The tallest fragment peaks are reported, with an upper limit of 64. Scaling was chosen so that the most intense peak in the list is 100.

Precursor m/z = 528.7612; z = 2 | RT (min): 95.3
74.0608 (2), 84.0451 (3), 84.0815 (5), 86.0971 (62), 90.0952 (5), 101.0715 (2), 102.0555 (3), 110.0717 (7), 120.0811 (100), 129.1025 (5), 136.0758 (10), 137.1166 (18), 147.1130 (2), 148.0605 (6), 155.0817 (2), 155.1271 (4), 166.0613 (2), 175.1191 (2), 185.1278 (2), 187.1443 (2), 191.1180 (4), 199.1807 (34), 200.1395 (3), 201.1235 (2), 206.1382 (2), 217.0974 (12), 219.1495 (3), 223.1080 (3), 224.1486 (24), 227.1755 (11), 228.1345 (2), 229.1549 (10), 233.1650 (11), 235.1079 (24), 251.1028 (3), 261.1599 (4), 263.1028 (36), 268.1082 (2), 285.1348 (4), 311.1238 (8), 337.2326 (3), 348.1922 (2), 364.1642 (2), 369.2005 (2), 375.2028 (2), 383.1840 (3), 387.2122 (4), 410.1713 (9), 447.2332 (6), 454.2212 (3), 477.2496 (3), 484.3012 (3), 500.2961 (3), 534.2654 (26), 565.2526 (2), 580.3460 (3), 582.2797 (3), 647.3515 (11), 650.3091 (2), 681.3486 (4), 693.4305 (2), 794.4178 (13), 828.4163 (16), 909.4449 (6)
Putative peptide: FDFISK(+8)YE
Certainty: 0.99
PTMs: a heavy SILAC label on K6
Theoretical neutral mass: 1055.5055 Da
Precursor mass error: +2.2 ppm
Matched intensity: 66%
Bond coverage: 6 of 7
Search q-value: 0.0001
Measured neutral mass: 1055.508 Da
Order taken from the database: F1-D2
Peaks accounted for: F immonium 120.0811; L/I immonium 86.0971; b2 263.1028; y4 534.2654; SK(+8) internal 224.1486; a2 235.1079; y6 794.4178; y5 647.3515; FI-CO internal 233.1650; Y immonium 136.0758; b3 410.1713; y2 311.1238; y3 447.2332; y1 148.0605; FI internal 261.1599; SK(+8)Y internal 387.2122; ISK(+8) internal 337.2326; FISK(+8) internal 484.3012; E immonium 102.0555; E-H2O immonium 84.0451; ISK(+8)Y internal 500.2961; SK(+8)Y-H2O internal 369.2005; IS internal 201.1235; FIS internal 348.1922; SK(+8)-H2O internal 206.1382

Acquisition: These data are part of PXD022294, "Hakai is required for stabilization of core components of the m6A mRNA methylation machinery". Sample: Drosophila melanogaster. Cleavage enzyme: trypsin. Acquired on Q Exactive Plus with HCD.